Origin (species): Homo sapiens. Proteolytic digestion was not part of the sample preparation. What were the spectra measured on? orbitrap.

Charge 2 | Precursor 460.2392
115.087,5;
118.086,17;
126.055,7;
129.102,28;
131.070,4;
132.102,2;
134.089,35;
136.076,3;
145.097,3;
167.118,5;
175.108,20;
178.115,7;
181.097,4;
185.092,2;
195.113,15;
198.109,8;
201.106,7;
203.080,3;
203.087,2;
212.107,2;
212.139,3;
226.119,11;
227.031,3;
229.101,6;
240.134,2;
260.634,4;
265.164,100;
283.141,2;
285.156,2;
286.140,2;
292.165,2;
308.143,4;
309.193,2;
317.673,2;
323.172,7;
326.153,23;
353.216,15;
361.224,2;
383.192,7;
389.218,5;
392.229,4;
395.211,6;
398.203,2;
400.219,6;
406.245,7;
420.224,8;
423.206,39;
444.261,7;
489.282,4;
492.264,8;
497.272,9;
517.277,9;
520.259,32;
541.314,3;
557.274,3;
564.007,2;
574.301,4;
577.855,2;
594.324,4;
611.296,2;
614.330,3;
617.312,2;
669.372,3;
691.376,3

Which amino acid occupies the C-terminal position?
Valine, i.e. V.

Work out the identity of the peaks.
118.086 y1+ | 175.108 y2+ | 201.106 a2+ | 229.101 b2+ | 283.141 PQG internal | 285.156 y3-H2O+ | 286.140 y3-NH3+ | 292.165 PPP internal | 308.143 b3-H2O+ | 323.172 PPQ internal | 326.153 b3+ | 383.192 y4-NH3+ | 389.218 PPPP internal | 395.211 a4+ | 400.219 y4+ | 420.224 PPPQ internal | 423.206 b4+ | 492.264 a5+ | 497.272 y5+ | 517.277 PPPPQ internal | 520.259 b5+ | 574.301 PPPPQG internal | 594.324 y6+ | 614.330 PPPPPQ internal | 617.312 b6+ | 691.376 y7+

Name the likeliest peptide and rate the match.
MPPPPPQGV (confident)

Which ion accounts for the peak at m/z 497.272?
The peak at m/z 497.272 comes from y5+, that is, the last 5 residues (PPQGV), charge 1+.

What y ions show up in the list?
y1, y2, y4, y5, y6 and y7.

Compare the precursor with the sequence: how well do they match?
Since the calculated m/z is 460.2389, the error works out to +0.6 ppm.

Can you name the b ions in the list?
b2, b3, b4, b5 and b6.